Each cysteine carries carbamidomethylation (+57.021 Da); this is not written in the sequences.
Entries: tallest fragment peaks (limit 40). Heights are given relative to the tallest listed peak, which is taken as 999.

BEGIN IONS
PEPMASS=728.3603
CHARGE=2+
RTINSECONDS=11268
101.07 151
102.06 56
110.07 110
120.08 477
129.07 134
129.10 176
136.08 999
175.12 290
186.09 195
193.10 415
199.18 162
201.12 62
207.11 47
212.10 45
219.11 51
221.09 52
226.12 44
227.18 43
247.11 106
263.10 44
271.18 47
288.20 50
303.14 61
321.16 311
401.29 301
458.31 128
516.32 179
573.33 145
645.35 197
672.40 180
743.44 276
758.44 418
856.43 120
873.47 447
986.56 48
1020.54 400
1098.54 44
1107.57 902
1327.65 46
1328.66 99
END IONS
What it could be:
#1 GAGYSFDLEDLLR	almost certain, 99%
Backbone bonds with an ion: 11 of 12
Neutral mass: 1454.706 Da
Identified fragments:
| m/z | ion |
|---|---|
| 136.08 | imm(Y) |
| 1107.57 | y9+ |
| 120.08 | imm(F) |
| 873.47 | y7+ |
| 758.44 | y6+ |
| 193.10 | int. GY-CO |
| 1020.54 | y8+ |
| 401.29 | y3+ |
| 175.12 | y1+ |
| 645.35 | y5+ |
| 186.09 | b3+ |
| 516.32 | y4+ |
| 101.07 | a2+ |
| 129.07 | b2+ |
| 102.06 | imm(E) |
| 221.09 | int. GY |
| 288.20 | y2+ |
| 271.18 | y2-NH3+ |
| 1327.65 | y11+ |
| 263.10 | int. FD |
Another precursor seems to contribute: ILSQDKEYFAELAVDAVLR, charge 3, m/z 727.39; its peaks: b2+ 227.18, y4+ 458.31, y5+ 573.33, y6+ 672.40, y7+ 743.44

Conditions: Protease used: trypsin. Instrument used: Q Exactive.